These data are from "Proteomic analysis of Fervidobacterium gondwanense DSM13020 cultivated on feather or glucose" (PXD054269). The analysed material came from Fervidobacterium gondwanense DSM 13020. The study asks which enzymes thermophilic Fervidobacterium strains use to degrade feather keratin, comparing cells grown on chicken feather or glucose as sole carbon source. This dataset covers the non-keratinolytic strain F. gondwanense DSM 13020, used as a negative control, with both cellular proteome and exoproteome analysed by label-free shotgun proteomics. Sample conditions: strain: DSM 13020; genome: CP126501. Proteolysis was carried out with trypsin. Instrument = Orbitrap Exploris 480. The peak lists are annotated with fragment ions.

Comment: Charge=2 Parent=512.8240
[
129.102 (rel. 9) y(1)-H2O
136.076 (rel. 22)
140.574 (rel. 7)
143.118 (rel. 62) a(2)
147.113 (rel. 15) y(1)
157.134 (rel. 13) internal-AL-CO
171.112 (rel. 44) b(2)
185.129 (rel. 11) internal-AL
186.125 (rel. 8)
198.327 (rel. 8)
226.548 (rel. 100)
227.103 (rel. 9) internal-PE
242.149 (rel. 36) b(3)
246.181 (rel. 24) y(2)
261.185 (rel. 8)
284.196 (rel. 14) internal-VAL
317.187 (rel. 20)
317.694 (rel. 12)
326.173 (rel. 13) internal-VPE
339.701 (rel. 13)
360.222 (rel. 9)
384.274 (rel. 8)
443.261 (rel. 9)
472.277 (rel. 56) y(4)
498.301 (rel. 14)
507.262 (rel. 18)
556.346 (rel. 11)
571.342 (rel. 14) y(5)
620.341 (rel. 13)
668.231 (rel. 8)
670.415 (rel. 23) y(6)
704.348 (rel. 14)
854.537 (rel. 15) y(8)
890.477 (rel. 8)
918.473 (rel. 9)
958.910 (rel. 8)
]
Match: AVALVVPEVK [firm]
Molecular formula: C48H85N11O13
Calculated monoisotopic mass: 1023.6328 Da
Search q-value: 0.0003
Neutral mass: 1023.633 Da
Residues the ladder does not order: A1-V2, P7-E8